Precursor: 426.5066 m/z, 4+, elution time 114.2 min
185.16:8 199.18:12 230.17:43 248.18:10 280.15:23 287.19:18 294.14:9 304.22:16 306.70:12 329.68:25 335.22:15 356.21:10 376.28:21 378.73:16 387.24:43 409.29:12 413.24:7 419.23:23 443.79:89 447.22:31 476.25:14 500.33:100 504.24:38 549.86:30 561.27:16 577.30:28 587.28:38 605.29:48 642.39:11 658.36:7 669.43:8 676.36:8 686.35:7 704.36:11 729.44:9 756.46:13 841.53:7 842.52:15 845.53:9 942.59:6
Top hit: [TMT6plex]-GC[Carbamidomethyl]GTVLLSGPRK[TMT6plex], 99%
Theoretical neutral mass: 1701.9966 Da
Explained intensity: 75%
Cleavages seen: 8 of 11
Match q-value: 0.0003
Species: Homo sapiens
Neutral mass: 1701.997 Da
Residues whose order the peaks leave open: S8-R11
Explained peaks: 376.28 y1 +K[TMT6plex]; 387.24 y5(2+); 443.79 y6(2+) +L; 500.33 y7(2+) +L; 549.86 y8(2+) +V; 287.19 b1 +[TMT6plex]-G; 447.22 b2 +C[Carbamidomethyl]; 504.24 b3 +G; 605.29 b4 +T; 704.36 b5 +V; 306.70 y3-NH3(2+); 669.43 y4-NH3; 335.22 y4-NH3(2+); 756.46 y5-NH3; 378.73 y5-NH3(2+); 587.28 b4-H2O; 686.35 b5-H2O; 419.23 a2; 476.25 a3; 577.30 a4; 676.36 a5; 230.17 intact tag

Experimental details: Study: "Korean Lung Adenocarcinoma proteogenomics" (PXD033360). The analysed material came from Homo sapiens. Conditions of this sample: material: lung tissue; clinical group: never-smoker lung adenocarcinoma without EGFR or ALK alteration; extract: tryptic peptides, high-pH reversed-phase fraction, global proteome; fraction: 18. Digestion enzyme: trypsin. MS2 spectra: HCD, acquired on Q Exactive.